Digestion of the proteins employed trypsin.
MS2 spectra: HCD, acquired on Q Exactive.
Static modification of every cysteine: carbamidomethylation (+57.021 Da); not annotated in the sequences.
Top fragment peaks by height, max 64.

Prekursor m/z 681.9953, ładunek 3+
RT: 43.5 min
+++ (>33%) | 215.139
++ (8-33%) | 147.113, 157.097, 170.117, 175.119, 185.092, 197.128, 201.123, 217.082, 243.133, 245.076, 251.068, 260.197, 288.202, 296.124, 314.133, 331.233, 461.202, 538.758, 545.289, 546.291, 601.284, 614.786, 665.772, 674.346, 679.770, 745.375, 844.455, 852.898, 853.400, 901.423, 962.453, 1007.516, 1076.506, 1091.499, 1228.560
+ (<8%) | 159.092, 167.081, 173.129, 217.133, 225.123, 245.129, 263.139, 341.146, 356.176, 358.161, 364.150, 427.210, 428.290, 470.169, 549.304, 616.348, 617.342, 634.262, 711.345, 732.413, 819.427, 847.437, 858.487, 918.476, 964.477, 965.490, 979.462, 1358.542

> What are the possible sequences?
EIPSEFLHEDDQCIAIK 0.99

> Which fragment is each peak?
a2 (215.14), y1 (147.11), y14^2+ M+1 (853.40), y2 (260.20), y3 (331.23), y9 (1091.50), y10 (1228.56), y10^2+ (614.79), y15^2+ (901.42), int PSEF (461.20), b2 (243.13), y14^2+ (852.90), int PSE (314.13), y8 (962.45), int PSE-H2O (296.12), y15^3+ (601.28), int SEF (364.15), int PSEFLH (711.35), y6 (732.41), b2-H2O (225.12), y7 (847.44)